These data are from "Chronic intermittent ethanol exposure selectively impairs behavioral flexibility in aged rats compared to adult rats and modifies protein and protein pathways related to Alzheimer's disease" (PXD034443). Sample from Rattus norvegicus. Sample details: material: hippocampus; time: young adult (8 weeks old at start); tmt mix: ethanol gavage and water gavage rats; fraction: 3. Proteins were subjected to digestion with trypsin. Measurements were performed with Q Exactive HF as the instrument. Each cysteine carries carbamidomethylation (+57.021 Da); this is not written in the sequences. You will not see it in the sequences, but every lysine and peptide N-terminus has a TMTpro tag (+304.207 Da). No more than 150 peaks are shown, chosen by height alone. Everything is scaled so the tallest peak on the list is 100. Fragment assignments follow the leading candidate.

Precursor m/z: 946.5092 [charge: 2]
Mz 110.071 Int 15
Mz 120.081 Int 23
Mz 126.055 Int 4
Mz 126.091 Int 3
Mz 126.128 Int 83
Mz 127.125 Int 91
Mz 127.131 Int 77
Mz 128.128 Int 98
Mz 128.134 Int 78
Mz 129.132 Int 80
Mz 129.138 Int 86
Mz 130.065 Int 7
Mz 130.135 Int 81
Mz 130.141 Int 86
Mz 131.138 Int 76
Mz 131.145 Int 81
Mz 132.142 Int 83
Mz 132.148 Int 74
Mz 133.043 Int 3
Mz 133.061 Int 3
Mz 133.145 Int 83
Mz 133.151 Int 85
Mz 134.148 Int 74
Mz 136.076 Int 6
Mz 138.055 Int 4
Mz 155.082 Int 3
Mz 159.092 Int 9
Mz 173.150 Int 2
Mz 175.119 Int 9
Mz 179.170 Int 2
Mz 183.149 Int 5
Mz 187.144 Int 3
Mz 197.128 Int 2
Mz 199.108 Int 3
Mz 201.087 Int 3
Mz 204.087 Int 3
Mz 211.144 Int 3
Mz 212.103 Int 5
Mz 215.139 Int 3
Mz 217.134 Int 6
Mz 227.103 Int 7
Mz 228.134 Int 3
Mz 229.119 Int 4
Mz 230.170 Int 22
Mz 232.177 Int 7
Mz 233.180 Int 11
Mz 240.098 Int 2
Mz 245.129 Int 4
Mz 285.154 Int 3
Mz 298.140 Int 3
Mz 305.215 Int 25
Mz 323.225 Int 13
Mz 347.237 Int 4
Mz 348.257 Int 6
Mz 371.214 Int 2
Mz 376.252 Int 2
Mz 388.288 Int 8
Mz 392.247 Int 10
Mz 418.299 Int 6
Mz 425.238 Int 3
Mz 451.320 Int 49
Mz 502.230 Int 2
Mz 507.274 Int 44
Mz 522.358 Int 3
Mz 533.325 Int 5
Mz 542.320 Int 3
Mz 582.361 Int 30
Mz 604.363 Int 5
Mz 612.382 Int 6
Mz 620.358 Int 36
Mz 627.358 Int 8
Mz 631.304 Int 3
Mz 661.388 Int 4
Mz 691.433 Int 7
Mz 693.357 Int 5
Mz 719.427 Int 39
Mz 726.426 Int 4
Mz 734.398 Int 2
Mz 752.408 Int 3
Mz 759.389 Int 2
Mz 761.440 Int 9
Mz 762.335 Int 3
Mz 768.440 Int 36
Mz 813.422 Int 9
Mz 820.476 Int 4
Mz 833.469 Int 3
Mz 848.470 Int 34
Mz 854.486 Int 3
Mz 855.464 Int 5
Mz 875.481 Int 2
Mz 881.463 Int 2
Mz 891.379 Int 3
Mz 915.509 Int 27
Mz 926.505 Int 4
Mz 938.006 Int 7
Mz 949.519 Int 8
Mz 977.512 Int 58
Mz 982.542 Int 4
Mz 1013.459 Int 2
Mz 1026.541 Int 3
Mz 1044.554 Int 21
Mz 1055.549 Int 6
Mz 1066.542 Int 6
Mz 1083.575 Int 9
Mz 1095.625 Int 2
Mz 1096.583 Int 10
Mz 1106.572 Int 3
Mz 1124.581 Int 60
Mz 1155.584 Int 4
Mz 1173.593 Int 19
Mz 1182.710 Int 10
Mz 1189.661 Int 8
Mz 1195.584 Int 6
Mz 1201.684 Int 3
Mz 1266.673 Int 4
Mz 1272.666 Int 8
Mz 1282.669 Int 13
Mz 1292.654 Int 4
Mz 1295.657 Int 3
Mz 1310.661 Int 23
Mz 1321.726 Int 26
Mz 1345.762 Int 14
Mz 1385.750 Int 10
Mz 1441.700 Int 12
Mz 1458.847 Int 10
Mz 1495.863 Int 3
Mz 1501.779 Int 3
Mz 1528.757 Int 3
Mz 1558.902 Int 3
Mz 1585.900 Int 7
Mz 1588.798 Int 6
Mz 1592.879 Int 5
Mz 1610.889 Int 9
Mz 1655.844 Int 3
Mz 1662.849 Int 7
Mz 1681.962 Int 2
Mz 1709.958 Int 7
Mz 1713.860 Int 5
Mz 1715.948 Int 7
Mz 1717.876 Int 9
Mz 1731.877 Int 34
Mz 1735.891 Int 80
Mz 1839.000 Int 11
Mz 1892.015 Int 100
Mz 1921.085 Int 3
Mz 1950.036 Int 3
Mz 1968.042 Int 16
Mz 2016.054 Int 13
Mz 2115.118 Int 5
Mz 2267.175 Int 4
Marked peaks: {"451.320": "y1", "582.361": "y2", "768.440": "y3", "915.509": "y4", "1044.554": "y5", "1173.593": "y6", "1272.666": "y7", "1385.750": "y8", "392.247": "b1", "507.274": "b2", "620.358": "b3", "719.427": "b4", "848.470": "b5", "977.512": "b6", "1124.581": "b7", "1310.661": "b8", "1441.700": "b9", "1026.541": "y5-18", "1155.584": "y6-18", "1106.572": "b7-18", "1292.654": "b8-18", "691.433": "a4", "820.476": "a5", "949.519": "a6", "1096.583": "a7", "1282.669": "a8", "938.006": "prec-17^2+", "1892.015": "prec", "229.119": "internal DL", "120.081": "imm F", "159.092": "imm W", "305.215": "intact tag", "126.128": "tag reporter", "127.125": "tag reporter", "127.131": "tag reporter", "128.128": "tag reporter", "128.134": "tag reporter", "129.132": "tag reporter", "129.138": "tag reporter", "130.135": "tag reporter", "130.141": "tag reporter", "131.138": "tag reporter", "131.145": "tag reporter", "132.142": "tag reporter", "132.148": "tag reporter", "133.145": "tag reporter", "133.151": "tag reporter", "134.148": "tag reporter"}
Best match: SDLVEEFWMK - almost certain, 99%
Mods: only the fixed ones; Elemental formula: C75[13C]14H136N14[15N]4O24S; Calculated mass: 1891.0047 Da; Precursor error: -0.4 ppm; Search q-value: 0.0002; Precursor neutral mass: 1891.004 Da